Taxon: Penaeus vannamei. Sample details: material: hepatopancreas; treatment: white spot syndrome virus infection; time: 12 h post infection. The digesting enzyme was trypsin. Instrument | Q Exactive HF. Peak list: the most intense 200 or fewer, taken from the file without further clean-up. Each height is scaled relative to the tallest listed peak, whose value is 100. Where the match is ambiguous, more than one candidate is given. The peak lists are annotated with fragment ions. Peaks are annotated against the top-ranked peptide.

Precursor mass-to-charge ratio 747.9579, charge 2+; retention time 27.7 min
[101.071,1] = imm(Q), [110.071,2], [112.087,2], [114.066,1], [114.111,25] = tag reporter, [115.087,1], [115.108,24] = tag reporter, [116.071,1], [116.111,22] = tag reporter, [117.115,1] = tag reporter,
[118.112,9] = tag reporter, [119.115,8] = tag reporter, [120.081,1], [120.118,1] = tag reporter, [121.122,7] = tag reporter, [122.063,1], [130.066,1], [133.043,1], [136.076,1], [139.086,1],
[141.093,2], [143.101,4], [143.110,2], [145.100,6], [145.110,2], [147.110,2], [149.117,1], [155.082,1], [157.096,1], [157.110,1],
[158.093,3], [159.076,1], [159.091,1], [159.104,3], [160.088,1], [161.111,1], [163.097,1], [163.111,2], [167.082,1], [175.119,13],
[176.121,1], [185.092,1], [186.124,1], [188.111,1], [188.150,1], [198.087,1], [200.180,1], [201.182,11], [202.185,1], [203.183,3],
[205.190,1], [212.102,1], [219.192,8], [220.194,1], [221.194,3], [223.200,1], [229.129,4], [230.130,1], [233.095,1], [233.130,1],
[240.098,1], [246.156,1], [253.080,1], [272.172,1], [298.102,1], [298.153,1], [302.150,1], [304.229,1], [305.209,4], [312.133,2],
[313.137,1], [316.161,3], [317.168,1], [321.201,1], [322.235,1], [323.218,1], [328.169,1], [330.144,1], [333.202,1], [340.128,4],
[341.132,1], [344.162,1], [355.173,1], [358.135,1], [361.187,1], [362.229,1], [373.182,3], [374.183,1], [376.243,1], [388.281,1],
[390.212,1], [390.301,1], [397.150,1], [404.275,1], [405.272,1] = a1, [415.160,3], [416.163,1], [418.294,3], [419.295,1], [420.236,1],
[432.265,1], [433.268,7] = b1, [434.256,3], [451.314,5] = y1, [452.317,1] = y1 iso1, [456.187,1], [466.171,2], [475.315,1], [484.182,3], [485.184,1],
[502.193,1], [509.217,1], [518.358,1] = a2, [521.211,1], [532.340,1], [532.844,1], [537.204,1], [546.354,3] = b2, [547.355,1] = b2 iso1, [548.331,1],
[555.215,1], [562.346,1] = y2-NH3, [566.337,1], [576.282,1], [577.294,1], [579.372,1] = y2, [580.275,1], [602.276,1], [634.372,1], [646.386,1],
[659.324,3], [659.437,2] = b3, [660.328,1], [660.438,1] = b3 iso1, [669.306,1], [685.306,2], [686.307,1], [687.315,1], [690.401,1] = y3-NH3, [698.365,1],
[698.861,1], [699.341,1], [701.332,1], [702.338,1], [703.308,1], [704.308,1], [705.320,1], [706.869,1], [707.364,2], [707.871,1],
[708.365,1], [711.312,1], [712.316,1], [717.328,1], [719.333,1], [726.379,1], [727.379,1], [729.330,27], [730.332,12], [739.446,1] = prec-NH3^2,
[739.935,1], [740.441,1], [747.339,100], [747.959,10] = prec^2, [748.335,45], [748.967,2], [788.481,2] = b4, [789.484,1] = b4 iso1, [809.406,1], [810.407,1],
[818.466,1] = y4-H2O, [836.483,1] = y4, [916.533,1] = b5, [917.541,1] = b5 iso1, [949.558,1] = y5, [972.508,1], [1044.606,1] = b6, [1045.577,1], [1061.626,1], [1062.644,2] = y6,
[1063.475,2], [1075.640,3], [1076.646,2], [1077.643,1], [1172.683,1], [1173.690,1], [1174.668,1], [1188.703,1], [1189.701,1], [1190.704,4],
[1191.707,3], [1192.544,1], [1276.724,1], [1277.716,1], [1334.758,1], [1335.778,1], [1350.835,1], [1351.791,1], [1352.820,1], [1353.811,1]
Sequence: [iTRAQ8plex]-QLLEQQK[iTRAQ8plex] (fairly high)
Molecular formula: C52[13C]14H115N17[15N]2O19 | Theoretical neutral mass: 1493.9027 Da | Mass error: -1.0 ppm | Backbone bonds with an ion: 6 of 6 | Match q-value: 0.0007 | Taxon: Penaeus vannamei | Neutral mass: 1493.901 Da | Order taken from the database: none